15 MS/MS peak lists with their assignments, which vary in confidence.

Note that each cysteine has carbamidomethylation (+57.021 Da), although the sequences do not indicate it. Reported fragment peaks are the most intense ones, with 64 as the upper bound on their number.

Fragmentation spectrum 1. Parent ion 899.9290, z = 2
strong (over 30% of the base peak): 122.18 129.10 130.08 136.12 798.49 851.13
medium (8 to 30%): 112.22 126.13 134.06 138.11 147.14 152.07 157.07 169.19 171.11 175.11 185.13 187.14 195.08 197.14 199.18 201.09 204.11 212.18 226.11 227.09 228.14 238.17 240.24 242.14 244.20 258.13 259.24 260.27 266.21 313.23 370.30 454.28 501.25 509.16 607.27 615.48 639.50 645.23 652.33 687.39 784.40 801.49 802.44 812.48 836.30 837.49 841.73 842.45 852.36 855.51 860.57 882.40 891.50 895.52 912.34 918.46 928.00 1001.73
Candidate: KVS[+79.9663]SSSESEPELAQLK (prob. 30%) / KVSS[+79.9663]SSESEPELAQLK (prob. 25%) / KVSSS[+79.9663]SESEPELAQLK (prob. 15%) / KVSSSS[+79.9663]ESEPELAQLK (prob. 15%)
Identified fragments for the leading candidate: 129.10 -> y1-H2O, 147.14 -> y1, 242.14 -> y2-H2O, 260.27 -> y2, 370.30 -> y3-H2O, 454.28 -> a4, 687.39 -> b7-H3PO4, 798.49 -> y7, 851.13 -> precursor-H3PO4^2

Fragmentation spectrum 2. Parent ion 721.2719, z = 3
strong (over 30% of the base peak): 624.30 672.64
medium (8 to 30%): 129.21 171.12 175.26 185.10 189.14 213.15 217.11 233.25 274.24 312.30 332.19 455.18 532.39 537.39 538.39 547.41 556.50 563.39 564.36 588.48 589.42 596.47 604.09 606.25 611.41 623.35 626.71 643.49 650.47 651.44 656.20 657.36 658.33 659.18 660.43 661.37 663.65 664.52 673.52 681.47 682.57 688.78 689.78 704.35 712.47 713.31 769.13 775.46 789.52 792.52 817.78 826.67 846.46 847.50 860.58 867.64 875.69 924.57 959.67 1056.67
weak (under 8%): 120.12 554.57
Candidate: TDDVS[+79.9663]EKT[+79.9663]S[+79.9663]LADQEEVR (prob. 95%)
Elemental formula: C77H131N22O44P3 | Residues whose order the peaks leave open: T1-D2, V4-S9
Identified fragments: 175.26 -> y1, 189.14 -> a2, 217.11 -> b2, 274.24 -> y2, 332.19 -> b3, 532.39 -> y4, 660.43 -> y5, 661.37 -> y5+i, 688.78 -> precursor-H3PO4^3, 775.46 -> y6, 846.46 -> y7, 847.50 -> y7+i, 924.57 -> y15-H3PO4^2, 959.67 -> y8

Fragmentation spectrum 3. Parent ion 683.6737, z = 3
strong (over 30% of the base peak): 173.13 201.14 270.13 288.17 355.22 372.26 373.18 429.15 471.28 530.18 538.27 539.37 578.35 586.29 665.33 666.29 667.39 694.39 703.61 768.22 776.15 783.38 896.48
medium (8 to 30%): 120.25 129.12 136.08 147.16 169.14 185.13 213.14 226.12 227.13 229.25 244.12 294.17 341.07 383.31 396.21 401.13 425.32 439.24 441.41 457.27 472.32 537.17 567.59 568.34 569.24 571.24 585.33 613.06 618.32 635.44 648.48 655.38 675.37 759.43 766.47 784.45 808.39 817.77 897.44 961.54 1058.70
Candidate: ATDIPASAS[+79.9663]PPPVAGVPFFK (prob. 85%) / ATDIPAS[+79.9663]ASPPPVAGVPFFK (prob. 15%)
Elemental formula: C93H142N21O29P | Residues whose order the peaks leave open: A1-T2, P5-S9, P12-A14, G15-V16
Identified fragments for the leading candidate: 120.25 -> imm(F), 129.12 -> y1-H2O, 147.16 -> y1, 173.13 -> b2, 270.13 -> b3-H2O or y4^2, 288.17 -> b3, 294.17 -> y2, 383.31 -> y7^2 or b4-H2O, 401.13 -> b4, 441.41 -> y3, 530.18 -> y10^2, 538.27 -> y4, 539.37 -> y4+i, 578.35 -> y11^2, 613.06 -> y12-H3PO4^2, 648.48 -> y13-H3PO4^2, 694.39 -> y6, 776.15 -> y16-H3PO4^2 or y15^2, 961.54 -> y9, 1058.70 -> y10

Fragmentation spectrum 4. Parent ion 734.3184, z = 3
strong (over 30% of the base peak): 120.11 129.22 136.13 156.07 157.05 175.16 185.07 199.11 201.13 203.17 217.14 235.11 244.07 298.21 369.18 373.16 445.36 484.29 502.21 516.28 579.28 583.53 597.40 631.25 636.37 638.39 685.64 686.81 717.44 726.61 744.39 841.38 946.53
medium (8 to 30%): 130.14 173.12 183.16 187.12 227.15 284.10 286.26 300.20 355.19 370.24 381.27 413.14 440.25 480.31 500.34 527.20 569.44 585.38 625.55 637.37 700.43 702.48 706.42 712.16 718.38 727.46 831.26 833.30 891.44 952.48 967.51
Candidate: DSLGETDIDIATEDKS[+79.9663]PVDT (prob. 95%)
Elemental formula: C87H142N21O43P | Residues whose order the peaks leave open: D1-S2, L3-G4, T6-I8, I10-E13, D14-V18
Identified fragments: 120.11 -> y1, 175.16 -> a2, 185.07 -> b2-H2O, 187.12 -> b4^2, 203.17 -> b2, 235.11 -> y2, 355.19 -> b4-H2O, 373.16 -> b4, 500.34 -> y5-H3PO4, 502.21 -> b5, 685.64 -> y12^2, 831.26 -> b8, 841.38 -> y7, 946.53 -> b9, 952.48 -> y8-H2O

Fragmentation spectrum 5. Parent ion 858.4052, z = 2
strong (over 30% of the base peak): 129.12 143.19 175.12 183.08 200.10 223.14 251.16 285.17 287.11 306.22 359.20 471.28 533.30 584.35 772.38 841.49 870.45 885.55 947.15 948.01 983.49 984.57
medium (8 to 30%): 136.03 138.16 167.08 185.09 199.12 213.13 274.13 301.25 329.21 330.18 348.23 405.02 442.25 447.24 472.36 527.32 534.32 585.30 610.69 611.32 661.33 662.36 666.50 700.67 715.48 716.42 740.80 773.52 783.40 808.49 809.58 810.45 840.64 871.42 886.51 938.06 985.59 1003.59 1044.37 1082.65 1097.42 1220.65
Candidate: AQSPSYVISTGVS[+79.9663]PSR (prob. 98%)
Elemental formula: C70H115N20O28P | Residues whose order the peaks leave open: A1-Q2, P4-S5, T10-S13, P14-S15
Identified fragments: 136.03 -> imm(Y), 175.12 -> y1, 183.08 -> b2-NH3, 200.10 -> b2, 287.11 -> b3, 359.20 -> y3, 471.28 -> b5, 472.36 -> b5+i, 527.32 -> y5-H3PO4, 584.35 -> y6-H3PO4, 585.30 -> y6-H3PO4+i, 666.50 -> y13-H3PO4^2, 715.48 -> y13^2 or b7-H2O, 772.38 -> y8-H3PO4, 773.52 -> y8-H3PO4+i, 783.40 -> y7, 809.58 -> precursor-H3PO4^2, 870.45 -> y8, 871.42 -> y8+i, 885.55 -> y9-H3PO4, 886.51 -> y9-H3PO4+i, 983.49 -> y9, 984.57 -> y10-H3PO4, 985.59 -> y10-H3PO4+i, 1082.65 -> y10

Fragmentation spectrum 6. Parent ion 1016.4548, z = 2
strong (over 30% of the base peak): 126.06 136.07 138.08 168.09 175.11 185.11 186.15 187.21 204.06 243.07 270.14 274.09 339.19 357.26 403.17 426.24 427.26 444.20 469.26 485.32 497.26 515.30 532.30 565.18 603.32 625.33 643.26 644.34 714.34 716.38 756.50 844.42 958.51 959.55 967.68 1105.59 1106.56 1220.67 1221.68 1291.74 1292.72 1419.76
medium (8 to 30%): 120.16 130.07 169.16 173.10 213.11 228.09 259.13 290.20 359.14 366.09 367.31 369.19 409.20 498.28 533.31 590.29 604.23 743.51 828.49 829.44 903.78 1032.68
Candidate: SSLS[+79.9663]SAQADFNQLAELDR (prob. 40%) / S[+79.9663]SLSSAQADFNQLAELDR (prob. 30%) / SS[+79.9663]LSSAQADFNQLAELDR (prob. 25%)
Identified fragments for the leading candidate: 120.16 -> imm(F), 175.11 -> y1 or b2, 270.14 -> b3-H2O, 290.20 -> y2, 357.26 -> b4-H3PO4, 403.17 -> y3, 444.20 -> b5-H3PO4, 515.30 -> b6-H3PO4, 532.30 -> y4, 533.31 -> y4+i, 603.32 -> y5, 604.23 -> y5+i, 643.26 -> b7-H3PO4, 714.34 -> b8-H3PO4, 716.38 -> y6, 844.42 -> y7, 958.51 -> y8, 959.55 -> y8+i, 967.68 -> precursor-H3PO4^2, 1105.59 -> y9, 1106.56 -> y9+i, 1220.67 -> y10, 1221.68 -> y10+i, 1291.74 -> y11, 1292.72 -> y11+i, 1419.76 -> y12

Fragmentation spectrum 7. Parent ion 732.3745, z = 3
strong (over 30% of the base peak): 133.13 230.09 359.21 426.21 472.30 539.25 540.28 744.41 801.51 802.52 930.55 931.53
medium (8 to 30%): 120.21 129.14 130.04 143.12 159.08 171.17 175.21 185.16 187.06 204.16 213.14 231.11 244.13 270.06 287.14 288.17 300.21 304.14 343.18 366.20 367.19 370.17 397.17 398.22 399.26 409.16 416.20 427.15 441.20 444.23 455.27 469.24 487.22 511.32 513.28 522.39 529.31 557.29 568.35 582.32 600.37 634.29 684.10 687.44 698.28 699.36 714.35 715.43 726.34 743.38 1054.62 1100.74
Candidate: AGSATVLSGS[+79.9663]IAGLEGGSQLALR (prob. 50%) / AGSATVLS[+79.9663]GSIAGLEGGSQLALR (prob. 35%) / AGSAT[+79.9663]VLSGSIAGLEGGSQLALR (prob. 10%)
Identified fragments for the leading candidate: 129.14 -> b2, 175.21 -> y1, 287.14 -> b4, 288.17 -> y2, 359.21 -> y3, 370.17 -> b5-H2O, 455.27 -> y4-NH3, 469.24 -> b6-H2O, 472.30 -> y4, 487.22 -> b6, 522.39 -> y10^2, 539.25 -> b12-H2O^2, 582.32 -> b7-H2O or y5-H2O, 600.37 -> y5 or b7, 687.44 -> y6, 744.41 -> y7 or b9, 801.51 -> y8, 802.52 -> y8+i, 930.55 -> y9, 931.53 -> y9+i, 1100.74 -> y11

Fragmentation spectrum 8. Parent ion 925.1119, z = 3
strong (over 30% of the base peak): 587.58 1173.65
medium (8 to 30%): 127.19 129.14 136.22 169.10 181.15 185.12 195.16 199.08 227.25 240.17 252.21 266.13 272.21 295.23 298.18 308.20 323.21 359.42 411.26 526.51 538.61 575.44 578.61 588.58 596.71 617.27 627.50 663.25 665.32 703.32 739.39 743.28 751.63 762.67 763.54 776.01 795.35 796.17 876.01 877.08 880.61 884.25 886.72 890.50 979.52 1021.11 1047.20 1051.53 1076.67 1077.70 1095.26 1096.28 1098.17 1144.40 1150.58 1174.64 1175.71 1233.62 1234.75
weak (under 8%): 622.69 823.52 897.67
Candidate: SPLLSASHSGNVT[+79.9663]PTAPPYLQESSPR (prob. 95%)
Elemental formula: C117H186N33O43P | Residues whose order the peaks leave open: S1-P2, S5-S9, G10-N11, T13-T15, Y19-L20, E22-S24, P25-R26
Identified fragments: 136.22 -> imm(Y), 185.12 -> b2, 272.21 -> y2, 298.18 -> b3, 411.26 -> b4, 526.51 -> b11^2, 575.44 -> y5, 587.58 -> y10^2, 617.27 -> b13-H3PO4^2, 622.69 -> y11^2, 703.32 -> y6, 763.54 -> y14-H3PO4^2, 880.61 -> b9, 897.67 -> b18^2, 979.52 -> y8, 1051.53 -> b11, 1076.67 -> y9, 1077.70 -> y9+i, 1150.58 -> b12, 1173.65 -> y10, 1174.64 -> y10+i, 1233.62 -> b13-H3PO4, 1234.75 -> b13-H3PO4+i

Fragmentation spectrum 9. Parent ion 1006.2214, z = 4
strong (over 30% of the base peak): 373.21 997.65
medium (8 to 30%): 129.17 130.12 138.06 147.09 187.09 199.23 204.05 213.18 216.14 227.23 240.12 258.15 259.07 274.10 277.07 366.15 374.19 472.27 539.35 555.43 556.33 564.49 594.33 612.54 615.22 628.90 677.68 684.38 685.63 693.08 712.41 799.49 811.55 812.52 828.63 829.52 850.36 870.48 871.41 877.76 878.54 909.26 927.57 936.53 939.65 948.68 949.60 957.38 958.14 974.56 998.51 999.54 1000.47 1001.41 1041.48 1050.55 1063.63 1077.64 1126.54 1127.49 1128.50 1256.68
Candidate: no peptide assigned

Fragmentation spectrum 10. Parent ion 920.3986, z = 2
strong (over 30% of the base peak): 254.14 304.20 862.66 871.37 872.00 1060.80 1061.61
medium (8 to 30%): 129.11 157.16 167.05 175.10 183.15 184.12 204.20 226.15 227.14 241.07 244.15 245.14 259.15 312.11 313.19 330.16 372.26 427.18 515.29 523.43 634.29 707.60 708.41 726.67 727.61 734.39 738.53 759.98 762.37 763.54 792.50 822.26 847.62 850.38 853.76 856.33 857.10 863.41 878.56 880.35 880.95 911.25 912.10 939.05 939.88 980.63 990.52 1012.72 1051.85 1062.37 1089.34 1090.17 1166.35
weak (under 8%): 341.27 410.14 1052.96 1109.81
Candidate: RPSS[+79.9663]LNDLDQSQDER (prob. 90%) / RPS[+79.9663]SLNDLDQSQDER (prob. 10%)
Elemental formula: C69H115N24O33P | Residues whose order the peaks leave open: R1-P2, S4-D7, L8-D9, S11-D13
Identified fragments for the leading candidate: 129.11 -> a1, 157.16 -> y1-H2O, 175.10 -> y1, 226.15 -> a2, 254.14 -> b2, 304.20 -> y2, 313.19 -> a3, 341.27 -> b3, 410.14 -> b4-H3PO4, 523.43 -> b5-H3PO4, 634.29 -> y5, 762.37 -> y6, 763.54 -> y6+i, 850.38 -> b7, 871.37 -> precursor-H3PO4^2, 980.63 -> b9-H3PO4, 990.52 -> y8

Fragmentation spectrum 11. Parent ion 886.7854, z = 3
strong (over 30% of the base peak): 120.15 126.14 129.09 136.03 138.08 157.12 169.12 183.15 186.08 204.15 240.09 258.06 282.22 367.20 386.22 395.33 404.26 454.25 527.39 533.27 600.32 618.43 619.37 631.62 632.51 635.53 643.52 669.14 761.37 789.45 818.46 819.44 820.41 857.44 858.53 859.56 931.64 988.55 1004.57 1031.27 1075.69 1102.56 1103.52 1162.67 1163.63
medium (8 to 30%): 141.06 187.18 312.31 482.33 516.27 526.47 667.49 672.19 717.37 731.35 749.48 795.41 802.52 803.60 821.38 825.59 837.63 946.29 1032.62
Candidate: AVDHINS[+79.9663]TIAPALISSGLSVVEQEK (prob. 80%) / AVDHINST[+79.9663]IAPALISSGLSVVEQEK (prob. 15%)
Identified fragments for the leading candidate: 129.09 -> y1-H2O, 404.26 -> y3, 516.27 -> y4-NH3 or b9^2, 533.27 -> y4, 600.32 -> b11^2, 632.51 -> y5, 643.52 -> b13-H3PO4^2, 731.35 -> y6, 818.46 -> y7, 931.64 -> y8, 988.55 -> y9, 1004.57 -> b10-H3PO4, 1075.69 -> y10, 1102.56 -> b10, 1103.52 -> b10+i, 1162.67 -> y11, 1163.63 -> y11+i

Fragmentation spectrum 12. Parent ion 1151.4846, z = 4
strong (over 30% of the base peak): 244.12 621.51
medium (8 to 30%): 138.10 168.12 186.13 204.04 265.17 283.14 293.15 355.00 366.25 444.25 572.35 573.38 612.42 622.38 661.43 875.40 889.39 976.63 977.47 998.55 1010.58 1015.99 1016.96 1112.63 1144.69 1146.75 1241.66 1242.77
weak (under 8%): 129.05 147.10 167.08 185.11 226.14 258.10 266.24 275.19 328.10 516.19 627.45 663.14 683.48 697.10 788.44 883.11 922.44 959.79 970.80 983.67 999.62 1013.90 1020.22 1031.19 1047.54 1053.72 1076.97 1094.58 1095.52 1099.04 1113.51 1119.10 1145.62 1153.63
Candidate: unassigned

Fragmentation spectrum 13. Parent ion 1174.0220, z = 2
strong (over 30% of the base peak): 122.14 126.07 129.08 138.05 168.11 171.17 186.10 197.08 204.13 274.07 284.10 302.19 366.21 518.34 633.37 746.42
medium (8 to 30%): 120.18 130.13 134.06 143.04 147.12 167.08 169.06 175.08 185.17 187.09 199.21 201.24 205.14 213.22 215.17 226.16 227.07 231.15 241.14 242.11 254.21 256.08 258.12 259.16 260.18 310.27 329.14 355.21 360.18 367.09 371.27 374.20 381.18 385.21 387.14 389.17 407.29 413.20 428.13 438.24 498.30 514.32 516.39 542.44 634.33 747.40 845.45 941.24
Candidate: TSLITEEEDSTS[+79.9663]EVLDEELK (prob. 45%) / TSLITEEEDS[+79.9663]TSEVLDEELK (prob. 20%) / TSLITEEEDST[+79.9663]SEVLDEELK (prob. 20%)
Identified fragments for the leading candidate: 129.08 -> y1-H2O, 147.12 -> y1, 171.17 -> b2-H2O, 260.18 -> y2, 274.07 -> a3, 284.10 -> b3-H2O, 302.19 -> b3, 371.27 -> y3-H2O, 389.17 -> y3, 498.30 -> b5-H2O, 516.39 -> b5, 518.34 -> y4, 633.37 -> y5, 746.42 -> y6, 747.40 -> y6+i, 845.45 -> y7

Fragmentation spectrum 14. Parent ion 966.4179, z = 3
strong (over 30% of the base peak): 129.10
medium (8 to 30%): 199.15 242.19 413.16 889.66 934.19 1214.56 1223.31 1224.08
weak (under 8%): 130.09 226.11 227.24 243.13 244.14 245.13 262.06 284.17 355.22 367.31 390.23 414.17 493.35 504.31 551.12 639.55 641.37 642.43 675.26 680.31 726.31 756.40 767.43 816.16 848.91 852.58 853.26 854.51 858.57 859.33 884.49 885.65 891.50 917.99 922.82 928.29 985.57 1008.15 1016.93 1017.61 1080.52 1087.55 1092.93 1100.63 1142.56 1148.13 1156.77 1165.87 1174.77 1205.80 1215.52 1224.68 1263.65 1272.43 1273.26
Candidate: LLKPGEEPSEYT[+79.9663]DEEDTKDHNKQD (prob. 70%) / LLKPGEEPS[+79.9663]EYTDEEDTKDHNKQD (prob. 20%)
Identified fragments for the leading candidate: 199.15 -> a2, 227.24 -> b2, 244.14 -> y2-H2O, 262.06 -> y2, 355.22 -> b3, 390.23 -> y3, 504.31 -> y4, 641.37 -> y5, 756.40 -> y6, 767.43 -> b7, 884.49 -> y7, 885.65 -> y7+i, 889.66 -> b23-H3PO4^3, 934.19 -> precursor-H3PO4^3, 985.57 -> y8, 1016.93 -> y17-H3PO4^2, 1100.63 -> y9, 1174.77 -> y20-H3PO4^2, 1205.80 -> b21-H3PO4^2, 1214.56 -> y20-H2O^2, 1223.31 -> y21-H3PO4^2 or y20^2

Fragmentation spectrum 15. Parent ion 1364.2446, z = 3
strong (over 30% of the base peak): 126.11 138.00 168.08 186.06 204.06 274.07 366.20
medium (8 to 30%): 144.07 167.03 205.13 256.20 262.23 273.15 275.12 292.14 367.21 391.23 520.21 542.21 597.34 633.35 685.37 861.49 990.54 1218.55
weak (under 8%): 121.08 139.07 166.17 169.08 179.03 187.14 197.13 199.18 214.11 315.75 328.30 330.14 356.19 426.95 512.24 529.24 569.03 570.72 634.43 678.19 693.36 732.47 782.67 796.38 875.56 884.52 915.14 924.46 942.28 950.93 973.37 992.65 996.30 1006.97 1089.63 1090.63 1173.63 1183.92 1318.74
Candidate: none found

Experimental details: Taxonomy: Homo sapiens. MS instrument: Orbitrap Fusion Lumos. The fragment scans are low resolution (about ±0.5 m/z).